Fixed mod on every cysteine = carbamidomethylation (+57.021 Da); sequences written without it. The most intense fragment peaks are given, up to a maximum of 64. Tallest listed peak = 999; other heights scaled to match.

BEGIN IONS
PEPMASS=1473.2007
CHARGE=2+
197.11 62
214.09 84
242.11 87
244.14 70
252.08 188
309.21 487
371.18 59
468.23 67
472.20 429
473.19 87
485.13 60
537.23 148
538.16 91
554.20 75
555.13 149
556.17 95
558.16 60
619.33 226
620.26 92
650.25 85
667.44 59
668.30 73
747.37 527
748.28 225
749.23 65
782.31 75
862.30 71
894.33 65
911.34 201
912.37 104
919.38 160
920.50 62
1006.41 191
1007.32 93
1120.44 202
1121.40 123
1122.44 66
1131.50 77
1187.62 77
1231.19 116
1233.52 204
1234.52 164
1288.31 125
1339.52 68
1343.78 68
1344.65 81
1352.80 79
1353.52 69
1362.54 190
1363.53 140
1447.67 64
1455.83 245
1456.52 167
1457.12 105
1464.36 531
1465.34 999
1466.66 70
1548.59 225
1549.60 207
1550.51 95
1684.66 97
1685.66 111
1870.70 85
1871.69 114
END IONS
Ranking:
#1 QLENSLNEFGEK[+8.0142]WELNSGDGAFYGPK[+8.0142]	confident, 99%
PTMs: a heavy SILAC label on K12 and a heavy SILAC label on K26
Chemical formula: C119[13C]12H189N29[15N]4O44
Precursor error: +0.6 ppm
Matched intensity: 71%
Protein: Threonine--tRNA ligase 1, cytoplasmic (TARS1, P26639)
Organism: Homo sapiens
Neutral mass: 2944.387 Da
Ions assigned:
ion	m/z
y2	252.08
y3	309.21
y4	472.20
y5	619.33
y7	747.37
y8	862.30
y9	919.38
y10	1006.41
y11	1120.44
y12	1233.52
y13	1362.54
y14	1548.59
y17	1870.70
y20++	1131.50
y21++	1187.62
y22++	1231.19
y23++	1288.31
y24++	1352.80
b2	242.11
b3	371.18
b4	485.13
y13-H2O	1344.65
y24-H2O++	1343.78
b4-NH3	468.23
b5-H2O	554.20
b5-NH3	555.13
b6-H2O	667.44
b6-NH3	668.30
b7-NH3	782.31
b8-NH3	911.34
a2	214.09
y15 or a14	1684.66
parent-H2O++	1464.36
y4 isotope	473.19
y5 isotope	620.26
y7 isotope	748.28
b8-NH3 isotope	912.37
y9 isotope	920.50
y10 isotope	1007.32
y11 isotope	1121.40
y12 isotope	1234.52
y13 isotope	1363.53
y14 isotope	1549.60
y17 isotope	1871.69

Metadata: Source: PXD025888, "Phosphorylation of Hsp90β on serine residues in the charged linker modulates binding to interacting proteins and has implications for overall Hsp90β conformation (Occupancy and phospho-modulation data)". Biological source: Homo sapiens. MS used: Orbitrap Fusion. Fragment m/z values are accurate only to about 0.5.